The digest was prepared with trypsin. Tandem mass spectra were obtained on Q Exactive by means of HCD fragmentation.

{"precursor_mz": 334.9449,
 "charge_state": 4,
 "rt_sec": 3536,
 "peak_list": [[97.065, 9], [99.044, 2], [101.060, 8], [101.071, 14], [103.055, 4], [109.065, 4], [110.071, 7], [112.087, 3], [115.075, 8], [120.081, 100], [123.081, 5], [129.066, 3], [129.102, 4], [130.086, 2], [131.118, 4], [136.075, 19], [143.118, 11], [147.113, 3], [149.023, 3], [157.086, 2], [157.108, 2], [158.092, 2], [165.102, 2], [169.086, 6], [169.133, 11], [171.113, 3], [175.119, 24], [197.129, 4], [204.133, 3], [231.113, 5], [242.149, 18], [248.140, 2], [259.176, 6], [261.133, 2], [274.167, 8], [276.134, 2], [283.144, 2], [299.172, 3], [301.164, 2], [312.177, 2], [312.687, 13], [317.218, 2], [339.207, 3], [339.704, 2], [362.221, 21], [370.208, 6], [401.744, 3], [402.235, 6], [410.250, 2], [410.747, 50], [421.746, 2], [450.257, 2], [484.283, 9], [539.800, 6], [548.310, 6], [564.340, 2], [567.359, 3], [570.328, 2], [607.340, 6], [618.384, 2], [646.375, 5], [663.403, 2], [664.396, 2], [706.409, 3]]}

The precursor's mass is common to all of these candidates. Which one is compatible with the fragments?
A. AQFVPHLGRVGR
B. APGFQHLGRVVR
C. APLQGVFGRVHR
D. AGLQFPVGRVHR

D
Tally of matched b and y ions: 1 for A, 1 for B, 3 for C and 11 for D.

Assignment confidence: 99%
Assignments: {"y1": 175.12, "y2": 312.18, "y5++": 312.69, "y6++": 362.22, "y7++": 410.75, "y7+++": 274.17, "y8++": 484.28, "y9++": 548.31, "b2": 129.07, "b3": 242.15, "b4": 370.21, "y1-H2O": 157.11, "y1-NH3": 158.09, "y5-NH3": 607.34, "y6-NH3": 706.41, "y7-NH3++": 402.24, "y9-NH3++": 539.80, "a2": 101.07, "int(GL-CO)": 143.12, "int(PV-CO)": 169.13, "int(GL)": 171.11, "int(PV)": 197.13, "int(QF-CO)": 248.14, "int(QF)": 276.13, "int(GLQ)": 299.17, "int(PVGR)": 410.25, "int(GRVH)": 450.26, "int(PVGRVH)": 646.38, "imm H": 110.07, "imm R-NH3": 112.09, "imm F": 120.08}